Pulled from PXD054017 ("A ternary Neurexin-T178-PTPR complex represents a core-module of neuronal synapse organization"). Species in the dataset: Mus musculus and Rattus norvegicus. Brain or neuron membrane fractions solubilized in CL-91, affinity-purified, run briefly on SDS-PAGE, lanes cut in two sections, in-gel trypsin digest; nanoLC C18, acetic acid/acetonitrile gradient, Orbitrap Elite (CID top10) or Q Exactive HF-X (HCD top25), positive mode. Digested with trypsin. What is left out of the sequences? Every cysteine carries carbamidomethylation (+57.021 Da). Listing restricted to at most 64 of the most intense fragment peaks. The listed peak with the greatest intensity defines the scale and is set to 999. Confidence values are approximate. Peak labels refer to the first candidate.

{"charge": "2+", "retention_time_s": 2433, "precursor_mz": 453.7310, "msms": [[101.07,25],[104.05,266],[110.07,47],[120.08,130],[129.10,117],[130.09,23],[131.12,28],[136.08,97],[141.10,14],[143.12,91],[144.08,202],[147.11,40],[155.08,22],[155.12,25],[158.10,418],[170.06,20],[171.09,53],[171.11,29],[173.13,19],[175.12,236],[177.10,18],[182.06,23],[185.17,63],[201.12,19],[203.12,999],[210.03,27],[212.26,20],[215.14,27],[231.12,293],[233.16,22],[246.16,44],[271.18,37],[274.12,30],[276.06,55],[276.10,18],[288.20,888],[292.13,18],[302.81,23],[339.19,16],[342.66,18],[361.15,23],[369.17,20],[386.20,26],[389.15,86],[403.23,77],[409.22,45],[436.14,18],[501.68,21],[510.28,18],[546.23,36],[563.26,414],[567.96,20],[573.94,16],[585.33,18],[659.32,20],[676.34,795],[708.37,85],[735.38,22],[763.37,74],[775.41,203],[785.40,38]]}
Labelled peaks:
175.12	y1
288.20	y2
403.23	y3
563.26	y4
676.34	y5
775.41	y6
231.12	b2
271.18	y2-17
386.20	y3-17
546.23	y4-17
659.32	y5-17
203.12	a2
274.12	int. IC
276.06	int. CD
389.15	int. ICD
104.05	Imm-M
Peptide candidates:
#1 MVICDIR	99%
Molecular formula: C37H67N11O11S2; Share of listed intensity explained: 67%; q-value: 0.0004; Precursor neutral mass: 905.447 Da; Order not fixed by the main ion series: none